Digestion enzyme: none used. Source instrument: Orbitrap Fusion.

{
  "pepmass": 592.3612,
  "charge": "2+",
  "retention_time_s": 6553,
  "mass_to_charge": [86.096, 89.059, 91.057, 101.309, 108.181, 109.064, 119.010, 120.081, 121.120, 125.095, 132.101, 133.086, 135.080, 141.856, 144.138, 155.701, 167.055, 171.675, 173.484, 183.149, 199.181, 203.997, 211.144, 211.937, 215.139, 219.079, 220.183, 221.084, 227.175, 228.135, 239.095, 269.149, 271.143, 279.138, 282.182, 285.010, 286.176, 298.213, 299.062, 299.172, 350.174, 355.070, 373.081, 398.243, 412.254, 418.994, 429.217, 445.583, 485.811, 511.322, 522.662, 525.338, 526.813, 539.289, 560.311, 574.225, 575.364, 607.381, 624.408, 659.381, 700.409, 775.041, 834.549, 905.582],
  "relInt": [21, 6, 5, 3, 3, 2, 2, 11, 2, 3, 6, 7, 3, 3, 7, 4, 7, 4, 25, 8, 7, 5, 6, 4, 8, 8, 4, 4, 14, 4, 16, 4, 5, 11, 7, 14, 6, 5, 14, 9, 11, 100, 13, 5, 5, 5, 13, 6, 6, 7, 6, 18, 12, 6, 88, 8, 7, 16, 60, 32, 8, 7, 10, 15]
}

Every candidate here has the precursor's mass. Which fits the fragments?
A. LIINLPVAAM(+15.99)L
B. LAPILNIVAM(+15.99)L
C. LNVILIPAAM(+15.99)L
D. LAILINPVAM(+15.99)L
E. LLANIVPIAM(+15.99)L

Which one? E, LLANIVPIAM(+15.99)L. The counts of b and y ions that match are 6 for A, 6 for B, 6 for C, 6 for D and 12 for E.

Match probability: 99%
Labelled peaks: 86.10 imm. L/I | 132.10 y1 | 183.15 PI-CO internal | 199.18 a2 | 211.14 PI internal | 215.14 y2-CH4SO | 219.08 AM(+15.99) internal | 227.18 b2 | 228.14 NI internal | 279.14 y2 | 282.18 PIA internal | 286.18 y3-CH4SO | 298.21 b3 | 299.17 LAN internal | 350.17 y3 | 398.24 ANIV internal | 412.25 b4 | 429.22 PIAM(+15.99) internal | 525.34 b5 | 560.31 y5 | 607.38 b6-NH3 | 624.41 b6 | 659.38 y6 | 834.55 b8 | 905.58 b9